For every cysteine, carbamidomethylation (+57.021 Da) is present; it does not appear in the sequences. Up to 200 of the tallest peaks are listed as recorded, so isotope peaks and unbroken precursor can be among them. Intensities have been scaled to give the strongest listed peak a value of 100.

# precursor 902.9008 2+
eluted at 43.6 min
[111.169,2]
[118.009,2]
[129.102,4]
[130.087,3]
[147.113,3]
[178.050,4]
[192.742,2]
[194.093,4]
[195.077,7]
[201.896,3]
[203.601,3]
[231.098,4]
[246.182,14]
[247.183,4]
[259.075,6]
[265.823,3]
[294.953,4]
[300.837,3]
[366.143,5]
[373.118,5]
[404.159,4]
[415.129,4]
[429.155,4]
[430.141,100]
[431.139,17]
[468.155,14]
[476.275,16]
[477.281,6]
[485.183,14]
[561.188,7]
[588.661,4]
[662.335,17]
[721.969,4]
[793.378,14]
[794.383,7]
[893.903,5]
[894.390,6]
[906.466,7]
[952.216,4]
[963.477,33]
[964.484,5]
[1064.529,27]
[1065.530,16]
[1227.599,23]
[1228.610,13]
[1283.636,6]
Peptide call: QM(+15.99)NGMYTGLMGETEVK [almost certain]
Mods: oxidation on M2 | Formula: C74H121N19O27S3 | Theoretical neutral mass: 1803.7841 Da | Mass error: +1.6 ppm | Bond coverage: 9 of 15 | From protein: Transmembrane protein 200A (TMEM200A, Q86VY9) | Species: Homo sapiens | Measured neutral mass: 1803.787 Da | Order not shown by the fragments: Q1-M5, G11-E12, T13-E14
Fragment ions: 147.113 -> y1; 246.182 -> y2; 476.275 -> y4; 662.335 -> y6; 793.378 -> y7; 906.466 -> y8; 963.477 -> y9; 1064.529 -> y10; 1227.599 -> y11; 129.102 -> y1-H2O; 130.087 -> y1-NH3; 259.075 -> b2-NH3; 373.118 -> b3-NH3; 429.155 -> b4-H2O; 430.141 -> b4-NH3; 561.188 -> b5-NH3; 893.903 -> precursor-H2O^2; 894.390 -> precursor-NH3^2; 231.098 -> int(ET); 247.183 -> y2 13C; 477.281 -> y4 13C; 794.383 -> y7 13C; 964.484 -> y9 13C; 1065.530 -> y10 13C; 1228.610 -> y11 13C

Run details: The specimen is from Homo sapiens. The proteins were cleaved with trypsin. Precursor fragmentation: HCD.